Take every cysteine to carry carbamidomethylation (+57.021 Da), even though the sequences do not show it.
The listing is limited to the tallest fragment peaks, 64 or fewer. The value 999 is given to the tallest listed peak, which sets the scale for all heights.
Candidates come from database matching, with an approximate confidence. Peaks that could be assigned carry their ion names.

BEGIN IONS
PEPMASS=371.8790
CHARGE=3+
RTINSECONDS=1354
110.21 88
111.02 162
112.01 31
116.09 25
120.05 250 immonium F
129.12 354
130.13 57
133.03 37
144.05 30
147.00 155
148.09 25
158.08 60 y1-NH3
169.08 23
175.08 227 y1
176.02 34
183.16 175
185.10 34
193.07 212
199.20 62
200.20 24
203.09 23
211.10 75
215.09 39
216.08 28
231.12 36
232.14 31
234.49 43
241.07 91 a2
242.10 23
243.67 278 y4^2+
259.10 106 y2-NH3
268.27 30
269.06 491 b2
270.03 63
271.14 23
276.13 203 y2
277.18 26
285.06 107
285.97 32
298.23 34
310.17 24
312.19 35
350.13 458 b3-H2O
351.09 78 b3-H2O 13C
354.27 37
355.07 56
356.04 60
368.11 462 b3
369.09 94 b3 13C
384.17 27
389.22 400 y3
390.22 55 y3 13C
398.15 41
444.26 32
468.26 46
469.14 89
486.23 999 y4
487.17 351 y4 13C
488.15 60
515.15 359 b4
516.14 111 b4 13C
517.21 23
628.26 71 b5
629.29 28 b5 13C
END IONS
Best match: HMVFLPLTR (confidence 99%)
Mods: none
Chemical formula: C52H84N14O11S
Explained intensity: 66%
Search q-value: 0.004
Protein match: Integrator complex subunit 10 (IntS10, Q9VZM7)
Residues: 447-455
Stretches of unproven order: H1-M2

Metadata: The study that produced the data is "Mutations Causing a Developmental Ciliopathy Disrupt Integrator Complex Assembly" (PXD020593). The study's record names Drosophila melanogaster and Homo sapiens. Sample conditions: strain: S2. Peptides were produced with trypsin as the protease. Analysis was carried out on Orbitrap Fusion. Fragments were measured at unit resolution, so match them within 0.5 m/z.